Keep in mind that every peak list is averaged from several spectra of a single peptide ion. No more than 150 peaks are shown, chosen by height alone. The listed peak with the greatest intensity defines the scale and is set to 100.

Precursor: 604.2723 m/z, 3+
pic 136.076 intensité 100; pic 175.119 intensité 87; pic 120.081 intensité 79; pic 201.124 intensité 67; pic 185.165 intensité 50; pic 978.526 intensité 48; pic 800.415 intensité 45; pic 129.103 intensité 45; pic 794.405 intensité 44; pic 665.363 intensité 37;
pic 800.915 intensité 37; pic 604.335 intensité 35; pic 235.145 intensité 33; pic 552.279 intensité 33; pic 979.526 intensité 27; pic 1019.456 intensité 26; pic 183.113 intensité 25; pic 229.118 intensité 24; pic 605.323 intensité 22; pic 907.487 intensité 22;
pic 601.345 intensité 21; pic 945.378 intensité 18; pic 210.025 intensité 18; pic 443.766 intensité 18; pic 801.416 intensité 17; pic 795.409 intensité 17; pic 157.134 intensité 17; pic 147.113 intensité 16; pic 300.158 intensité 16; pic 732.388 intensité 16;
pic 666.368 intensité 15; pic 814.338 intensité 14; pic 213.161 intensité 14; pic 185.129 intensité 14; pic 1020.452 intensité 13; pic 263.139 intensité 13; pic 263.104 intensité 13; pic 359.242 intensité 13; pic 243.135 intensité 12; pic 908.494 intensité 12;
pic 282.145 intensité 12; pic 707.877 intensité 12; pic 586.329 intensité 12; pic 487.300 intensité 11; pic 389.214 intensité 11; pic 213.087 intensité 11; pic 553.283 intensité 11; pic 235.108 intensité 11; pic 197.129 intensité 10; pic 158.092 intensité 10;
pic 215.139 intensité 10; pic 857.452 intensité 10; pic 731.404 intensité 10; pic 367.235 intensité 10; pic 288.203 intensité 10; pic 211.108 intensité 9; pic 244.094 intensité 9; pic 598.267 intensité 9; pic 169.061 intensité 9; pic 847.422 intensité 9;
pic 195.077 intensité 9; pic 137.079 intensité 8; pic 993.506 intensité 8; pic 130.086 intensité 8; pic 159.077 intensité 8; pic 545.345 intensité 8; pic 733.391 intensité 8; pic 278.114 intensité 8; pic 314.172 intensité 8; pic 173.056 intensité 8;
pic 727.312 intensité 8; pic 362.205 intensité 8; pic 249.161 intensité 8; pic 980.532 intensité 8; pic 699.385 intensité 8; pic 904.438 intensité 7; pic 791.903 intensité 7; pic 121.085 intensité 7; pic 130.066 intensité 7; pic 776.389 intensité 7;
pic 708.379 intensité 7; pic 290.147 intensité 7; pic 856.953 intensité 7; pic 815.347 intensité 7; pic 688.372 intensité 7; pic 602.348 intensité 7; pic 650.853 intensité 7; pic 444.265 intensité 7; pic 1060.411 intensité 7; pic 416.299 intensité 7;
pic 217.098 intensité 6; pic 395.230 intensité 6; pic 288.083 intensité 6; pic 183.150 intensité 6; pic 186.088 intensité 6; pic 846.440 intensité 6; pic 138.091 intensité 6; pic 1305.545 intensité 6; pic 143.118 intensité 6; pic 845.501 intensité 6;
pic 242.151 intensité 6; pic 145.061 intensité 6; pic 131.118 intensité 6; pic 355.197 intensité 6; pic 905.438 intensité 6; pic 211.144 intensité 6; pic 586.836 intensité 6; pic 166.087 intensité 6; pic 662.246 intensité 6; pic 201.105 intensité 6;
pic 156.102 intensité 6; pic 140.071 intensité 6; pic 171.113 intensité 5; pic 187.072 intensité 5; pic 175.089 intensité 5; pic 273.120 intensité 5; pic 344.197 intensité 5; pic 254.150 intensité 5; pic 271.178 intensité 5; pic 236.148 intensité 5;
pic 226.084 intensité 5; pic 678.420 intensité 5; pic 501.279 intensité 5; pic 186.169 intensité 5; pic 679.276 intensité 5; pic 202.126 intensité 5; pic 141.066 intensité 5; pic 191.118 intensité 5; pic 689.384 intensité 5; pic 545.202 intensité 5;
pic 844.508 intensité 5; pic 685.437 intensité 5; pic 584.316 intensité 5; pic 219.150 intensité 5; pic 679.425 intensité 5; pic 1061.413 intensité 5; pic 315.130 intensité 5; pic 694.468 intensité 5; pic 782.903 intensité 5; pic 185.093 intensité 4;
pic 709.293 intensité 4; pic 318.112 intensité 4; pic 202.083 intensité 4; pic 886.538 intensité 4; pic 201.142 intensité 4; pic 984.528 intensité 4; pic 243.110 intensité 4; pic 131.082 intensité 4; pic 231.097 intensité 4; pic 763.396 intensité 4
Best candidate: N[Deamidated]GYNSAALN[Deamidated]GDMNQALR
Estimated confidence: 90%
Other possibilities: NGYN[Deamidated]SAALN[Deamidated]GDMNQALR (5%)
Localization is not certain.
Mods: deamidation on N1 and deamidation on N9
Calculated monoisotopic mass: 1809.7952 Da
Explained intensity: 22%
Cleavages seen: 11 of 16
Order not fixed by the main ion series: N1-G2, Y3-A7
Ion assignments, assuming the first:
| m/z | ion |
|---|---|
| 136.076 | immonium Y |
| 137.079 | immonium Y iso1 |
| 145.061 | a(2) |
| 158.092 | y(1)-NH3 |
| 173.056 | b(2) |
| 175.119 | y(1) |
| 271.178 | y(2)-NH3 |
| 273.120 | internal-NSA |
| 288.083 | internal-N[Deamidated]GD |
| 288.203 | y(2) |
| 300.158 | internal-ALN[Deamidated] |
| 318.112 | b(3)-H2O |
| 359.242 | y(3) |
| 487.300 | y(4) |
| 584.316 | y(5)-NH3 |
| 598.267 | prec-H2O^3 |
| 601.345 | y(5) |
| 602.348 | y(5) iso1 |
| 662.246 | b(7)-NH3 |
| 679.276 | b(7) |
| 732.388 | y(6) |
| 733.391 | y(6) iso1 |
| 847.422 | y(7) |
| 904.438 | y(8) |
| 905.438 | y(8) iso1 |
| 1019.456 | y(9) |
| 1020.452 | y(9) iso1 |

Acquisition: The sample material stems from Escherichia coli. The peptide ions were fragmented by HCD.